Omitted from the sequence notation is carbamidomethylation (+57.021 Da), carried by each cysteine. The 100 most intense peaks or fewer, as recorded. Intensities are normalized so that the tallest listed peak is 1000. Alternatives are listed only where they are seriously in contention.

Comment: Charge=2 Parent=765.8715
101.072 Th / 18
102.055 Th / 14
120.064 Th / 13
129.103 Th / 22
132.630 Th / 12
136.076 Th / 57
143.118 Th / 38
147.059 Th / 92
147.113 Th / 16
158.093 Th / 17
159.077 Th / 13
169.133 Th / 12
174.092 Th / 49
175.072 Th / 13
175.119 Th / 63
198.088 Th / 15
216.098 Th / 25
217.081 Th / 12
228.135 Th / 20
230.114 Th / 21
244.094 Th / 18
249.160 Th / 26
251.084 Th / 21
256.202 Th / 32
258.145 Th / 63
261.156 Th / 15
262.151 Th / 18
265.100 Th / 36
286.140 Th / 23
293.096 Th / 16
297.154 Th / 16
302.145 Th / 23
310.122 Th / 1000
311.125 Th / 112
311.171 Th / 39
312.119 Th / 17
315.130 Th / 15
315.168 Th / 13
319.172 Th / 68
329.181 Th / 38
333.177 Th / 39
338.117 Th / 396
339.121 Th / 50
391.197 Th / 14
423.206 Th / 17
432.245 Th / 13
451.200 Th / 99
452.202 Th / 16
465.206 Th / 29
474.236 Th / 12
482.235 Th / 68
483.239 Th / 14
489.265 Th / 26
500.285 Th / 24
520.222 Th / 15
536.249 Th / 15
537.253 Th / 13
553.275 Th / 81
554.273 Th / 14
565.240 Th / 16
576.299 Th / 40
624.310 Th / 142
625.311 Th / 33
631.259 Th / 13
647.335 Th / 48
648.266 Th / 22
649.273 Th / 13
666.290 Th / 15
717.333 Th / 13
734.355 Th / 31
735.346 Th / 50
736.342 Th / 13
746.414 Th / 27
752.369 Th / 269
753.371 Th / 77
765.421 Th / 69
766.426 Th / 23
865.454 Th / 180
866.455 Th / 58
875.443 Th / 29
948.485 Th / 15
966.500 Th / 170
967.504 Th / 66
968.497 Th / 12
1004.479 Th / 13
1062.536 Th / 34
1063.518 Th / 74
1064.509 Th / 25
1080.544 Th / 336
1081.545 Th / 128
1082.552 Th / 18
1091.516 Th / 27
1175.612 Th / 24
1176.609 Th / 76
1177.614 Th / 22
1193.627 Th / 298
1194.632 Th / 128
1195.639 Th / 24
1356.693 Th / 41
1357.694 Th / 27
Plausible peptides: {"[Carbamyl]-MYLNTIQAAYGSR": "90%"}
PTMs: carbamylation on the N-terminus
Chemical formula: C66H103N19O21S
Precursor error: -0.8 ppm
Explained intensity: 82%
Protein: Large ribosomal subunit protein uL15 (rplO, A0AA91DAC4)
Observed mass: 1529.728 Da
Peak labels: 310.122 -> a2; 338.117 -> b2; 1080.544 -> y10; 1193.627 -> y11; 752.369 -> y7; 865.454 -> y8; 966.500 -> y9; 624.310 -> y6; 1194.632 -> y11 13C; 1081.545 -> y10 13C; 311.125 -> a2 13C; 451.200 -> b3; 147.059 -> a1; 553.275 -> y5; 753.371 -> y7 13C; 1176.609 -> y11-17; 1063.518 -> y10-17; 319.172 -> y3; 482.235 -> y4; 967.504 -> y9 13C; 175.119 -> y1; 866.455 -> y8 13C; 136.076 -> Imm-Y; 339.121 -> b2 13C; 735.346 -> y7-17; 1356.693 -> y12; 311.171 -> int LNT-18; 329.181 -> int LNT; 1062.536 -> y10-18; 625.311 -> y6 13C; 734.355 -> y7-18; 465.206 -> y4-17; 1357.694 -> y12 13C; 216.098 -> int NT; 1195.639 -> y11 13C2; 1175.612 -> y11-18; 302.145 -> y3-17; 1177.614 -> y11-17 13C; 228.135 -> int LN; 262.151 -> y2; 1082.552 -> y10 13C2; 101.072 -> Imm-Q; 158.093 -> y1-17; 423.206 -> a3; 565.240 -> b4; 452.202 -> b3 13C; 666.290 -> b5; 198.088 -> int NT-18; 948.485 -> y9-18; 536.249 -> y5-17; 391.197 -> int YLN; 483.239 -> y4 13C; 537.253 -> a4

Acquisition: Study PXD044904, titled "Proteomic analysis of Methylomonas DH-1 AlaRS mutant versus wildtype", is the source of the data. Sample species: Methylomonas sp. The sample: strain: DH-1; material: cells; medium: nitrate mineral salts medium with 20% methane. For digestion, trypsin was used. Tandem mass spectra were obtained on Q Exactive Plus by means of HCD fragmentation.